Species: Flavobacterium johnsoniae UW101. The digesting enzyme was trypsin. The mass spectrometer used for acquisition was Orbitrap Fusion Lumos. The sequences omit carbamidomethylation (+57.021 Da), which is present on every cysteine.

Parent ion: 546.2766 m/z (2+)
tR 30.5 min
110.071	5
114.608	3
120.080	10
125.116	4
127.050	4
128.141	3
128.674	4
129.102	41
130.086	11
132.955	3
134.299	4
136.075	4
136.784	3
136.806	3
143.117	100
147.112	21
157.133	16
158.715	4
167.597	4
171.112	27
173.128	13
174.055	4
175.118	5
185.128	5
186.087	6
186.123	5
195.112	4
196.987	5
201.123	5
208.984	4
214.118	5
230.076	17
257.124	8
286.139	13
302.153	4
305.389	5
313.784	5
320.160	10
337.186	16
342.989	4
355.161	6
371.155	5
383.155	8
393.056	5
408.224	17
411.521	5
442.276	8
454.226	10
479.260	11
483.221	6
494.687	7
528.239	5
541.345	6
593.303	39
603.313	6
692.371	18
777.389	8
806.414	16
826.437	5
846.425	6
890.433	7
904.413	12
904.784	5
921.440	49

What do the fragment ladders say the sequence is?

In neutral form, the 2+ precursor at m/z 546.2766 has a mass of 1090.539 Da.

y ladder, read from the C-terminal end, beginning with water plus a proton (19.018):
y1 147.112: +128.094 = K
y2 337.186: +190.074 = W(+3.99)
y3 408.224: +71.038 = A
y4 479.260: +71.036 = A
y5 593.303: +114.043 = N
y6 692.371: +99.068 = V
y7 806.414: +114.043 = N
y8 921.440: +115.026 = D
Beyond the last y ion, up to the whole peptide (MH+): 170.11 = a gap consistent with A + V, or G + L/I

b series, reading in from the N-terminus, initial value a proton (1.007):
b2 171.112: +170.105 = a gap consistent with A + V, or G + L/I
b3 286.139: +115.027 = D

Result: {170.105}DNVNAAW(+3.99)K, incomplete where a mass is shown.

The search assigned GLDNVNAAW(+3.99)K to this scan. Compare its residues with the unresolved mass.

- GL: calculated 170.106, observed 170.105
Calculated mass 1090.541 Da; observed 1090.539 Da.

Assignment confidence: 0.90
Ions assigned:
m/z 129.102: y(1)-H2O
m/z 130.086: y(1)-NH3
m/z 143.117: a(2)
m/z 147.112: y(1)
m/z 171.112: b(2)
m/z 186.087: int. NA
m/z 186.123: int. NV-CO
m/z 214.118: int. NV
m/z 230.076: int. DN
m/z 257.124: int. NAA
m/z 286.139: b(3)
m/z 320.160: y(2)-NH3
m/z 337.186: y(2)
m/z 383.155: b(4)-NH3
m/z 408.224: y(3)
m/z 479.260: y(4)
m/z 593.303: y(5)
m/z 692.371: y(6)
m/z 806.414: y(7)
m/z 904.413: y(8)-NH3
m/z 921.440: y(8)